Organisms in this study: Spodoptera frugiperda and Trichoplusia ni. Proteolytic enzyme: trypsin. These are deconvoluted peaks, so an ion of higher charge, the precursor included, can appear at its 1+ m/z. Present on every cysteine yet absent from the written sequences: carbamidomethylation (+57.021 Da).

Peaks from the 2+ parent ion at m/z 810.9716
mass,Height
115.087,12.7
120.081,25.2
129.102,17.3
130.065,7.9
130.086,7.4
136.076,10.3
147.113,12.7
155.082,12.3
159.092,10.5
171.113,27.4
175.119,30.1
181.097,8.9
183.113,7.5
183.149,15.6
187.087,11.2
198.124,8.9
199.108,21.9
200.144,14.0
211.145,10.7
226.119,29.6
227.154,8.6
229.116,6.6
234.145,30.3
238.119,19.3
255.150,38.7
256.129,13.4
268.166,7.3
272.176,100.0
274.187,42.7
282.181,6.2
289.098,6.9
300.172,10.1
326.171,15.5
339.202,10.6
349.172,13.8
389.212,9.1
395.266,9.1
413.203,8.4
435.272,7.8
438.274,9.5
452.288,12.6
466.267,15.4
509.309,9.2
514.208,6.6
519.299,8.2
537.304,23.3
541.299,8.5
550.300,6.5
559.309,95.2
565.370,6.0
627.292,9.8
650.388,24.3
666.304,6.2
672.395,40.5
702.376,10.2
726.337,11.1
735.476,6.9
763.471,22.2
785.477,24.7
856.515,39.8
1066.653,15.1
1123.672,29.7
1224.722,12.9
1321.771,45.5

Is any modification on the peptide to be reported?
The answer is no.

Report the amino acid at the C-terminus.
Lysine (K)

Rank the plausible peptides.
WIPTGPIAILPLDSK
Probability correct: 0.90
Other candidates: WLPTGPIALLPLDSK [0.10]
Leucine and isoleucine cannot be told apart here.

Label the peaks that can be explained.
272.176	a2
559.309	y5
1321.771	y13
672.395	y6
856.515	y8
234.145	y2
1123.672	y11
171.113	internal PT-CO
785.477	y7
537.304	internal PTGPIA
199.108	internal PT
238.119	internal PTG-H2O
129.102	y1-H2O
183.149	internal IP-CO
326.171	internal PLD
466.267	internal PTGPI
1066.653	y10
349.172	y3
256.129	internal PTG
1224.722	y12
147.113	y1
155.082	internal GP
211.145	internal IP
339.202	internal GPIA
159.092	imm W
300.172	b2
395.266	internal PIAI
181.097	internal PT-H2O
541.299	y5-H2O
413.203	internal PLDS
130.086	y1-NH3
268.166	internal GPI
282.181	internal PIA